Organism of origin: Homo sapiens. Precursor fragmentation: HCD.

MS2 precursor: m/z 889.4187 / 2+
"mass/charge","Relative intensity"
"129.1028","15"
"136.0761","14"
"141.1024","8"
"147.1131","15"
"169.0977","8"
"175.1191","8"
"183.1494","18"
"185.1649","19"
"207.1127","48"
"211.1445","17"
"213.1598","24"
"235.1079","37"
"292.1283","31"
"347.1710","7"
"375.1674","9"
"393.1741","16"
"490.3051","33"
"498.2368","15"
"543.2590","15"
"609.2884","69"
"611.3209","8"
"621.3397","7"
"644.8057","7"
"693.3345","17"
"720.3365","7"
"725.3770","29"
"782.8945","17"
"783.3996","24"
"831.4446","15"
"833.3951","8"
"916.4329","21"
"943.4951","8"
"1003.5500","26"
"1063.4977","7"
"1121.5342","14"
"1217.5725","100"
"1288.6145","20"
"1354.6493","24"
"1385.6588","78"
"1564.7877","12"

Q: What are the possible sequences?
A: SFGTPAPGFSSMLYGMK (confidence 99%)

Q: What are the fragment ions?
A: 1217.5725 = y11, 1385.6588 = y13, 609.2884 = y11^2, 207.1127 = a2, 235.1079 = b2, 292.1283 = b3, 916.4329 = y8, 1288.6145 = y12, 693.3345 = y13^2, 393.1741 = b4, 147.1131 = y1, 129.1028 = y1-18, 498.2368 = y4, 543.2590 = b6-18, 136.0761 = Y immonium, 375.1674 = b4-18, 169.0977 = int(PA), 611.3209 = y5, 141.1024 = int(PA-28), 644.8057 = y12^2, 1063.4977 = y9

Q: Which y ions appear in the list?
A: y1, y4, y5, y8, y9, y11, y12 and y13.

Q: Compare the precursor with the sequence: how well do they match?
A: The computed m/z is 889.4180; the error is therefore +0.7 ppm.